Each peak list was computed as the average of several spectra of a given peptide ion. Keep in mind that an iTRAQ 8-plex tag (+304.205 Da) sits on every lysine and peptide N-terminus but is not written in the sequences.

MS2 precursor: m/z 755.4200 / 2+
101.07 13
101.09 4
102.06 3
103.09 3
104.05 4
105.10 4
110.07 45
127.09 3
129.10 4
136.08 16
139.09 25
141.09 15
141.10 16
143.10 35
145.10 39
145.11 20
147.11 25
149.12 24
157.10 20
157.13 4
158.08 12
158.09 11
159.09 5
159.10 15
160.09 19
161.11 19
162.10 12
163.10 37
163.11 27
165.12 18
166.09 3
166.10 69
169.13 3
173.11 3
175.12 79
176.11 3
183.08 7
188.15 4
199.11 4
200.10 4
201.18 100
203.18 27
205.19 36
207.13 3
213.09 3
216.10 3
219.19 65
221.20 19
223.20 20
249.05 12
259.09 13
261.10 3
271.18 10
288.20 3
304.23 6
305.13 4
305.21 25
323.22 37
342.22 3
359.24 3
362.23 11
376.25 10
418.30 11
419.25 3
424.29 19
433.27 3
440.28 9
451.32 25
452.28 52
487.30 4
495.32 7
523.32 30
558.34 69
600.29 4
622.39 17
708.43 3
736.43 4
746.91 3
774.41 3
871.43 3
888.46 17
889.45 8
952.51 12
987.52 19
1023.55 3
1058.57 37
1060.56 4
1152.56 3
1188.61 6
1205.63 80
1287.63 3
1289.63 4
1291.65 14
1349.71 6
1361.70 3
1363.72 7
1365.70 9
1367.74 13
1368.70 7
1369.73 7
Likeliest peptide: FAVNTDAQALR (confidence 99%)
Modifications: only the fixed ones | Chemical formula: C59[13C]7H108N19[15N]O20 | Intensity explained: 32% | Bonds covered: 9 of 10 | Source protein: Cell division protein FtsZ (ftsZ, P0A9A6) | Location: 40-50
Matched peaks: imm. Q at 101.07; y1-NH3 at 158.09; y1 at 175.12; y2-NH3 at 271.18; y2 at 288.20; tag ion at 305.21; y3-NH3 at 342.22; y3 at 359.24; a1 at 424.29; b1 at 452.28; y4 at 487.30; a2 at 495.32; b2 at 523.32; y5 at 558.34; b3 at 622.39; b4 at 736.43; prec-NH3(2+) at 746.91; y7 at 774.41; y8-NH3 at 871.43; y8 at 888.46; b6 at 952.51; y9 at 987.52; b7 at 1023.55; y10 at 1058.57; b9-NH3 at 1205.63

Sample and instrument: Sample: Escherichia coli. Peptide fragmentation: HCD.